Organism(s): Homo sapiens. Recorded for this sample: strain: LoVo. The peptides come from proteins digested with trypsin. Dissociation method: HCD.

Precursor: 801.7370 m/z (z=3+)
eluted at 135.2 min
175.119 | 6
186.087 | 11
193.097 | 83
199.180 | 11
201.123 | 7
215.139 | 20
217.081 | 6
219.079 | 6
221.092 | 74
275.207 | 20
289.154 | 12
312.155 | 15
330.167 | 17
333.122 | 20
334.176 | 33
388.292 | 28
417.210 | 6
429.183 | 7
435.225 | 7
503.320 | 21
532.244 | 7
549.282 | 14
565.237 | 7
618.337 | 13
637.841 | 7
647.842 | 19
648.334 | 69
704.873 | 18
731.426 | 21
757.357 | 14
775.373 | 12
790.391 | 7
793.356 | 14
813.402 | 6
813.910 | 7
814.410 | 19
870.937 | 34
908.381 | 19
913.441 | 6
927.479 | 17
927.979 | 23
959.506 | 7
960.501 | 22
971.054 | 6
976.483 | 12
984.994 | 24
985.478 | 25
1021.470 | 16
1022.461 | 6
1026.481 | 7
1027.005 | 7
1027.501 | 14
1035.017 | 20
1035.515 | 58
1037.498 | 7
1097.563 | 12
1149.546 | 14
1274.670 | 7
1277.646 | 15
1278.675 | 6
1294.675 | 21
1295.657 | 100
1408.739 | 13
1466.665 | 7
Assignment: GYLTDLNSMIPTHGGDIN[Deamidated]DIKK
ID confidence: 99%
Also possible: none
Calculated monoisotopic mass: 2402.1788 Da | Cleavages seen: 15 of 21 | Source protein: Pre-mRNA-processing factor 6 (PRPF6, O94906) | Protein's organism: Homo sapiens | Order not shown by the fragments: G1-Y2, S8-M9, P11-T12, G14-D16
Peak annotations: 1295.657 y12, 193.097 a2, 221.092 b2, 648.334 y12++, 1035.515 y19++, 870.937 y16++, 334.176 b3, 388.292 y3, 984.994 y18++, 927.979 y17++ iso1, 960.501 y9, 503.320 y4, 731.426 y6, 333.122 NSM internal, 215.139 LT internal, 275.207 y2, 704.873 y13++, 927.479 y17++, 330.167 LTD internal, 1277.646 y12-H2O, 312.155 LTD-H2O internal, 549.282 y10++, 1027.501 y19-NH3++ iso1, 618.337 y5, 1408.739 y13, 1097.563 y10, 976.483 y18-NH3++, 532.244 b5-H2O, 435.225 b4, 565.237 PTHGGD internal, 813.910 y15++, 1027.005 y19-NH3++, 217.081 TD internal, 417.210 b4-H2O, 219.079 SM internal